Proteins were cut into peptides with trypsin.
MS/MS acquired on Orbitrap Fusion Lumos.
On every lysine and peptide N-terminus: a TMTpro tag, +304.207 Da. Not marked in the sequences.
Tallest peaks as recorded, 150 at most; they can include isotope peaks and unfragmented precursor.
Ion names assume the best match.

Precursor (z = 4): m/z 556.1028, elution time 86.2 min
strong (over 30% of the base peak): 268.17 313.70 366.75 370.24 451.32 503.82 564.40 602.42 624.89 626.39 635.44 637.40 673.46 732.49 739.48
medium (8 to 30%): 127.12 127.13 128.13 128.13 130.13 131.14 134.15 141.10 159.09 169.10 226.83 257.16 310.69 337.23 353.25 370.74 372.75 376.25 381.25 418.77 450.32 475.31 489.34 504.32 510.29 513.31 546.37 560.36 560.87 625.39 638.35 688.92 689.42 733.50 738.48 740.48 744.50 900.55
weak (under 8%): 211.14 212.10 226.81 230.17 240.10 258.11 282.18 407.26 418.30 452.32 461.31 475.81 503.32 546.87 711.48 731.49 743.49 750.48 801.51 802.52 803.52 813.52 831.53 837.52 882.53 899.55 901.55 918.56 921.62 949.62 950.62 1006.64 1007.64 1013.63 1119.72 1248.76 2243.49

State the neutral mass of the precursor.
A neutral mass of 2220.382 Da follows from (m/z − 1.00728) × 4.

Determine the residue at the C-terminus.
Lysine, i.e. K.

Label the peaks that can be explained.
127.12 = tag reporter, 127.13 = tag reporter, 128.13 = tag reporter, 128.13 = tag reporter, 130.13 = tag reporter, 131.14 = tag reporter, 134.15 = tag reporter, 141.10 = internal-PA-CO, 169.10 = internal-PA, 211.14 = internal-LP, 240.10 = internal-EQ-H2O, 257.16 = b2(2+), 258.11 = internal-EQ, 268.17 = internal-PLG, 282.18 = internal-LPA, 313.70 = b3(2+), 366.75 = y4(2+), 370.24 = b4(2+), 370.74 = b4(2+) iso1, 376.25 = b1, 381.25 = internal-LPLG, 418.77 = b5(2+), 451.32 = y1, 452.32 = y1 iso1, 475.31 = b6(2+), 475.81 = b6(2+) iso1, 503.82 = b7(2+), 504.32 = b7(2+) iso1, 510.29 = internal-PLGIE, 513.31 = b2, 560.36 = b8(2+), 560.87 = b8(2+) iso1, 564.40 = y2, 624.89 = b9(2+), 625.39 = b9(2+) iso1, 626.39 = b3, 635.44 = y3, 638.35 = internal-PLGIEQ, 688.92 = b10(2+), 711.48 = a4, 732.49 = y4, 733.50 = y4 iso1, 739.48 = b4, 740.48 = b4 iso1, 921.62 = a6, 949.62 = b6, 950.62 = b6 iso1, 1006.64 = b7, 1007.64 = b7 iso1, 1119.72 = b8, 1248.76 = b9

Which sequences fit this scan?
AHLLPLGIEQLPALK, probability 99%
Apparently also in the isolation window: LAIAASSLWK [z=3] - 489.34 = b2, 602.42 = b3, 637.40 = y2, 673.46 = b4, 744.50 = b5, 750.48 = y3, 831.53 = b6, 837.52 = y4, 918.56 = b7